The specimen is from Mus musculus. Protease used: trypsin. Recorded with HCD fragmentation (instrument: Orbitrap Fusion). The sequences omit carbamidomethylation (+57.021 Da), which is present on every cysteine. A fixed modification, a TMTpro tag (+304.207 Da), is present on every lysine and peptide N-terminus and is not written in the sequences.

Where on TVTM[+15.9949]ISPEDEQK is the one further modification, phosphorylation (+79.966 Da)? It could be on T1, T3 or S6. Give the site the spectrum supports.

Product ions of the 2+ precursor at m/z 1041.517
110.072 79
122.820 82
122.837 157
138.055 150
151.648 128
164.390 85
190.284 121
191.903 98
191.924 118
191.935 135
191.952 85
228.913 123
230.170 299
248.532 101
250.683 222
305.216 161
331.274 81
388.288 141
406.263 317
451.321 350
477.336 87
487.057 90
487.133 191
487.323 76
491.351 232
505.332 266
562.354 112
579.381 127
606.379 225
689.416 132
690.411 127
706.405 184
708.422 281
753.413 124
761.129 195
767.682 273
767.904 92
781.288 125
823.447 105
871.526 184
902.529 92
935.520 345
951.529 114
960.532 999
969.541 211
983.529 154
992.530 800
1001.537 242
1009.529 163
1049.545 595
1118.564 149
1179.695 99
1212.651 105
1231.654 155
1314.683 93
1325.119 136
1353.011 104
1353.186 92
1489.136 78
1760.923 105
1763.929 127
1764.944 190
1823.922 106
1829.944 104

Ion evidence (b3 at 606.379 and b4 at 753.413) fits S6, not T3. S6 fits b1 at 406.263, b2 at 505.332 and b3 at 606.379; the alternative, T1, fails to. The modified residue is S6: TVTM[+15.9949]IS[+79.9663]PEDEQK.

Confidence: 99%
Assigned peaks:
451.321: y1
579.381: y2
708.422: y3
823.447: y4
1049.545: y6
406.263: b1
505.332: b2
606.379: b3
753.413: b4
562.354: y2-17
690.411: y3-18
1118.564: y7-98
1231.654: y8-98
487.323: b2-18
689.416: b4-64
935.520: b6-98
477.336: a2
992.530: p-98^2
1009.529: p-64^2
305.216: whole tag